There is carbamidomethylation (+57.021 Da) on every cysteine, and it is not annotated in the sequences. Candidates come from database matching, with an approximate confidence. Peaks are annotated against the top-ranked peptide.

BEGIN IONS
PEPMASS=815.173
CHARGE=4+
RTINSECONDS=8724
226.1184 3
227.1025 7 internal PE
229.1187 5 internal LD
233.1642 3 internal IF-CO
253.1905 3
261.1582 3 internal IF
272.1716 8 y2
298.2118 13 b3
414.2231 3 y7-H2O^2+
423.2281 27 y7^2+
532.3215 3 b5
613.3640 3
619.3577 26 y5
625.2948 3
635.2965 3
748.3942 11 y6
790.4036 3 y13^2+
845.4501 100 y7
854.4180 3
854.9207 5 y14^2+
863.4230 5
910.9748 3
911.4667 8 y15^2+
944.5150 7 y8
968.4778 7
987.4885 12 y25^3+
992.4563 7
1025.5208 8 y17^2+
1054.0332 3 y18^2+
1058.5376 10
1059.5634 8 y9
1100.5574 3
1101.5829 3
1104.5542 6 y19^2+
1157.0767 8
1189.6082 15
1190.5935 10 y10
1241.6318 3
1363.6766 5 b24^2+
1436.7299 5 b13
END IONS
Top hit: LAIFSDKFQTGLDLEFNKMN[Deamidated]VPESFLPR
Probability: 60%
Other contenders: LAIFSDKFQTGLDLEFN[Deamidated]KMNVPESFLPR, 35%
These differ only in where the modification sits.
Protein: Vitellogenin (NEMVEDRAFT_v1g205229, A7S177)
Species: Nematostella vectensis
Precursor neutral mass: 3256.663 Da

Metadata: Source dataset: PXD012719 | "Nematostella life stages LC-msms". Species sampled: Nematostella vectensis. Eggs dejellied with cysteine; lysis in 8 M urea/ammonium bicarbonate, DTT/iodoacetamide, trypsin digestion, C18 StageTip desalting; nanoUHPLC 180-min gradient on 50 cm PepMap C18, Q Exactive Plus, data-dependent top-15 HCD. For digestion, trypsin was used. Method used for fragmentation: HCD.